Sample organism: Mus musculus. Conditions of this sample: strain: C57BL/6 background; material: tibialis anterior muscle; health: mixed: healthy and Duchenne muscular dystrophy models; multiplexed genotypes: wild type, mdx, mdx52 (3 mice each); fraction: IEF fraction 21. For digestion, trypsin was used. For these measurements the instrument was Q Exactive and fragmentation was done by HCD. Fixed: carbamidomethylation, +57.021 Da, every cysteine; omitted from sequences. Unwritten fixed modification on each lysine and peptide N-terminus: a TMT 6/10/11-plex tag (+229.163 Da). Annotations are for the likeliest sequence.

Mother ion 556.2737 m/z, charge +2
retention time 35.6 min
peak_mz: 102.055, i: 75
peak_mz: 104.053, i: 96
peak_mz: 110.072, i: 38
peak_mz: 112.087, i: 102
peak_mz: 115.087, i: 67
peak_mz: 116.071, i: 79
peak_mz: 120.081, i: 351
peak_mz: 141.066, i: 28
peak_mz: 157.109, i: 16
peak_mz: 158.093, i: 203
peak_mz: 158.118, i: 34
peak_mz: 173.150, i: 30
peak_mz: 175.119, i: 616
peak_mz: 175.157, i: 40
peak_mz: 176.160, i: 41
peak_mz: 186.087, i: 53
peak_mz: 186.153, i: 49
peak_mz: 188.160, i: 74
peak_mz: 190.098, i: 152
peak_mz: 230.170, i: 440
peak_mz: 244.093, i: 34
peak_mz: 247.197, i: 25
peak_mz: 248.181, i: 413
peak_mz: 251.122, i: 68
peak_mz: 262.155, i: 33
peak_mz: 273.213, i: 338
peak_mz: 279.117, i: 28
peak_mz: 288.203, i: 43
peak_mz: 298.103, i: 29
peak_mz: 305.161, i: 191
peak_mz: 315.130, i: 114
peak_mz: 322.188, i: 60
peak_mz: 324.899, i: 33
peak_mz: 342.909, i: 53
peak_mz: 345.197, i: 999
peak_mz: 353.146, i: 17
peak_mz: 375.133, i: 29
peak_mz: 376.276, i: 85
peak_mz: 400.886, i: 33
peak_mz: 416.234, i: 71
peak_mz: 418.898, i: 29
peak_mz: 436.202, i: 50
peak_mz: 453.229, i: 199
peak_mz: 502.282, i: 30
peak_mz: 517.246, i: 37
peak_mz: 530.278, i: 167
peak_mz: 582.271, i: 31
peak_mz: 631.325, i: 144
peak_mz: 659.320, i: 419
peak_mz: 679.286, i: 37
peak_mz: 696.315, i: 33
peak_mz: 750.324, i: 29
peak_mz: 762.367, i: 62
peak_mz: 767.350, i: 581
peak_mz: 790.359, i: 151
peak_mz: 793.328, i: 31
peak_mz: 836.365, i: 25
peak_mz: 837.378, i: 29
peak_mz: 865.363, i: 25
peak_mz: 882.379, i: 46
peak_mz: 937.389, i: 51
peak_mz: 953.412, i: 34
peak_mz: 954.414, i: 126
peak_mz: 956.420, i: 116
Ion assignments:
- y1, 175.12
- y2, 322.19
- y3, 453.23
- y4, 582.27
- y5, 696.32
- y6, 767.35
- b1, 345.20
- b2, 416.23
- b3, 530.28
- b4, 659.32
- b5, 790.36
- y1-H2O, 157.11
- y1-NH3, 158.09
- y2-NH3, 305.16
- y3-NH3, 436.20
- y5-NH3, 679.29
- y6-NH3, 750.32
- a3, 502.28
- a4, 631.33
- a5, 762.37
- int(AN), 186.09
- int(NE), 244.09
- int(MF-CO), 251.12
- int(MF), 279.12
- int(ANE), 315.13
- int(NEM), 375.13
- immonium E, 102.06
- immonium M, 104.05
- immonium R-NH3, 112.09
- immonium F, 120.08
- cleaved tag, 230.17
Shortlist: {"N[Deamidated]ANEMFR": 0.99}
Formula: C44[13C]4H75N12[15N]O15S | Calculated mass: 1110.5331 Da | Error: -0.2 ppm | Explained intensity: 71% | From protein: Cytoplasmic dynein 1 heavy chain 1 (Dync1h1, Q9JHU4) | Organism: Mus musculus